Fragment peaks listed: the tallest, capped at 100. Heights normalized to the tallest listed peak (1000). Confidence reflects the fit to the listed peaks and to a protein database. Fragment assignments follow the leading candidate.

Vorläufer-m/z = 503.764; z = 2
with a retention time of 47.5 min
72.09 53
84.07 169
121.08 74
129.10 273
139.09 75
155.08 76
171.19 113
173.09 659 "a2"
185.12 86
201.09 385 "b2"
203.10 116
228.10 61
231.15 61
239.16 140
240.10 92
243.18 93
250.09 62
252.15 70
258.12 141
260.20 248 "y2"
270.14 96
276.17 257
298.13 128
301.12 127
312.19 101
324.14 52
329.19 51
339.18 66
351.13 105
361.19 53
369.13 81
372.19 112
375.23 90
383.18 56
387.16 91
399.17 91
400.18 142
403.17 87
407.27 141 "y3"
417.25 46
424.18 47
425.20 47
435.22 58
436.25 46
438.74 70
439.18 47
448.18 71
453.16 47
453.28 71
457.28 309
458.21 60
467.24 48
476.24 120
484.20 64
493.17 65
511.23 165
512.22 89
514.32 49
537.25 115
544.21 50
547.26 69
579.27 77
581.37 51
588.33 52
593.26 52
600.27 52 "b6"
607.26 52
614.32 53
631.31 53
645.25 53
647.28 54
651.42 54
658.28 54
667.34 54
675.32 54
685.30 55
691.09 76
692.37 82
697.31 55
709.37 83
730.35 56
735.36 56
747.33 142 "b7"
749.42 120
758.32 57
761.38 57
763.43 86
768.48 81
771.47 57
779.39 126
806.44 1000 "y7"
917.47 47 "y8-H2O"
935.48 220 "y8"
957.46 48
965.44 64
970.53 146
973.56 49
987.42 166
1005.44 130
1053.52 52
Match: AEAAEQFKL (leaning)

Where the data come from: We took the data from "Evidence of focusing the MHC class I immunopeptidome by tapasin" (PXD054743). The biological material was derived from Homo sapiens. These are peptides measured without any protease digest. Acquisition instrument: TripleTOF 5600.